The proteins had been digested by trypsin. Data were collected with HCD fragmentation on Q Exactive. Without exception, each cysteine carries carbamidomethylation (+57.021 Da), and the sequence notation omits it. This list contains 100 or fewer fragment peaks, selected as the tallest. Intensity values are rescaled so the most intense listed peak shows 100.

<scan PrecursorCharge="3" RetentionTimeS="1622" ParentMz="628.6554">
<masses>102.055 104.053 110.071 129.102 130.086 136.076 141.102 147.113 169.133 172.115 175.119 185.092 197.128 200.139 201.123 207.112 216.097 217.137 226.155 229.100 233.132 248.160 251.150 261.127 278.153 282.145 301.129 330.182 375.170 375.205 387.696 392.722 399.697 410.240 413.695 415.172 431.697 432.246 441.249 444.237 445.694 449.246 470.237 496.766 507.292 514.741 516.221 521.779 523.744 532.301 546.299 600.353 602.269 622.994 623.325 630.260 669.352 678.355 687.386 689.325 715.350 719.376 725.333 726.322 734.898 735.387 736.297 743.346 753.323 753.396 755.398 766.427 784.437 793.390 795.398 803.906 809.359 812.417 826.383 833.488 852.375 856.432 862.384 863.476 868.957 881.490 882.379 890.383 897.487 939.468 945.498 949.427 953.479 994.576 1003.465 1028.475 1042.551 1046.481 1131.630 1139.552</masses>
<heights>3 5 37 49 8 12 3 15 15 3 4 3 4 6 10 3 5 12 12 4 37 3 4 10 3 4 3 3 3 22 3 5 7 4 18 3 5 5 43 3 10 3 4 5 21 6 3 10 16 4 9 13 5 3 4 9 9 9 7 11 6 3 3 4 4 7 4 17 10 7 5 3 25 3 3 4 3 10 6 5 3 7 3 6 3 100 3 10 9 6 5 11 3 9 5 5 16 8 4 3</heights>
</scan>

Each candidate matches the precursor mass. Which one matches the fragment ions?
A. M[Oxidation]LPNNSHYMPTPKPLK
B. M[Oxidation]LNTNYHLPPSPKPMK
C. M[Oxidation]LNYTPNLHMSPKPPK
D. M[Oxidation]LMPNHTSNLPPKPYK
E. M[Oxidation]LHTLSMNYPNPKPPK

(B)
b and y ions with a match: 4 for A, 21 for B, 8 for C, 4 for D and 4 for E.

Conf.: almost certain
Annotation:
ion	m/z
y(8)	881.490
y(1)-H2O	129.102
y(8)++	441.249
a(2)	233.132
imm(H)	110.071
y(7)	784.437
y(3)	375.205
internal PPSPK	507.292
y(1)	147.113
y(5)	600.353
imm(Y)	136.076
internal PK	226.155
b(6)-CH4SO	689.325
b(7)++	445.694
b(6)	753.323
b(7)	890.383
b(2)	261.127
y(14)++	812.417
y(9)	994.576
y(1)-NH3	130.086
y(6)	687.386
b(8)-CH4SO	939.468
b(7)-CH4SO	826.383
y(8)-H2O	863.476
y(8)-H2O++	432.246
y(7)++	392.722
imm(M)	104.053
y(13)++	755.398
b(8)	1003.465
internal NT	216.097
b(2)-CH4SO	197.128
internal PPS	282.145
b(6)-NH3	736.297
internal HL	251.150
y(10)	1131.630
b(14)++	803.906
internal PSPK	410.240
internal PM	229.100
a(6)	725.333
b(3)	375.170
y(15)++	868.957
internal TNYH	516.221
a(7)	862.384
b(14)-NH3++	795.398
y(2)	278.153
internal NYH	415.172
y(7)-H2O	766.427
internal YH	301.129
internal PS	185.092
Looks chimeric with: DIDGHMVNLDK, 2+, precursor 628.80. Ions: y(6) 719.376, y(7) 856.432, b(8) 882.379, y(9) 1028.475